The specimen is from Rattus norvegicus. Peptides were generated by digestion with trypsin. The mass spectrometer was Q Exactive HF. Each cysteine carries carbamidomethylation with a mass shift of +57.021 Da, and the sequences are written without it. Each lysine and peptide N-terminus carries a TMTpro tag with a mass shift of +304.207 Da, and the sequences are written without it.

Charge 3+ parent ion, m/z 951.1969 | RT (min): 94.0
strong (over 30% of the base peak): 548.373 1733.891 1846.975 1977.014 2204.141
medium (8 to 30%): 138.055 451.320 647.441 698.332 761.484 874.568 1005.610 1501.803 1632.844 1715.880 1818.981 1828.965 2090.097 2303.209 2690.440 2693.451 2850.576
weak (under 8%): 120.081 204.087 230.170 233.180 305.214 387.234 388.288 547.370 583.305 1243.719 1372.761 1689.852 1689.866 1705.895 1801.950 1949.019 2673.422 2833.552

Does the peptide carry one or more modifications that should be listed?
No, nothing to report.

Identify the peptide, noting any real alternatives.
YDDLKEEMTLMLNVPK - secure

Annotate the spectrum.
305.214 whole tag, 451.320 y1, 548.373 y2, 583.305 b2, 647.441 y3, 698.332 b3, 761.484 y4, 874.568 y5, 1005.610 y6, 1243.719 b5, 1372.761 b6, 1501.803 b7, 1632.844 b8, 1705.895 a9, 1715.880 b9-H2O, 1733.891 b9, 1818.981 a10, 1828.965 b10-H2O, 1846.975 b10